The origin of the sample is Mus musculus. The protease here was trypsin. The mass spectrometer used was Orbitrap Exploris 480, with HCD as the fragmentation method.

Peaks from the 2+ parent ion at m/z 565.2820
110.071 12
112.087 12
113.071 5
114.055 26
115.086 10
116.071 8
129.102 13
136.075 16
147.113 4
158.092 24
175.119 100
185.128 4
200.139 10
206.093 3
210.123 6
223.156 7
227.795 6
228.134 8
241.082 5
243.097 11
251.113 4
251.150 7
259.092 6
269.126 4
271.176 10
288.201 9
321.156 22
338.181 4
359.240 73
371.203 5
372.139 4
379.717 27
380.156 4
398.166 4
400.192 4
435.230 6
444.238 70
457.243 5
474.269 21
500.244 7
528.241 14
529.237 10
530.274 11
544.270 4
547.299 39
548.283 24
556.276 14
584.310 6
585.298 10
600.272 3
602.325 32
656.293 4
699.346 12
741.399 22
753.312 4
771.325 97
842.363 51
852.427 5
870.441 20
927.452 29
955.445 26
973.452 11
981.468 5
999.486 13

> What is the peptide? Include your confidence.
(ac)-AEERQDALR
Certainty: confident, 99%

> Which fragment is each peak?
| m/z | ion |
|---|---|
| 175.119 | y1 |
| 288.201 | y2 |
| 359.240 | y3 |
| 474.269 | y4 |
| 602.325 | y5 |
| 379.717 | y6^2 |
| 444.238 | y7^2 |
| 114.055 | b1 |
| 243.097 | b2 |
| 372.139 | b3 |
| 528.241 | b4 |
| 656.293 | b5 |
| 771.325 | b6 |
| 842.363 | b7 |
| 955.445 | b8 |
| 158.092 | y1-NH3 |
| 271.176 | y2-NH3 |
| 457.243 | y4-NH3 |
| 584.310 | y5-H2O |
| 585.298 | y5-NH3 |
| 741.399 | y6-NH3 |
| 371.203 | y6-NH3^2 |
| 870.441 | y7-NH3 |
| 435.230 | y7-H2O^2 |
| 999.486 | y8-NH3 |
| 500.244 | y8-NH3^2 |
| 753.312 | b6-H2O |
| 927.452 | a8 |
| 556.276 | p-H2O^2 |
| 185.128 | int AL |
| 241.082 | int EE-H2O |
| 259.092 | int EE |
| 400.192 | int RQD |
| 529.237 | int ERQD |
| 112.087 | immonium R-NH3 |

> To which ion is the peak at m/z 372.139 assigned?
m/z 372.139 is b3: the first 3 residues (AEE), charge 1+.

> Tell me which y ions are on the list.
y1, y2, y3, y4, y5, y6 and y7.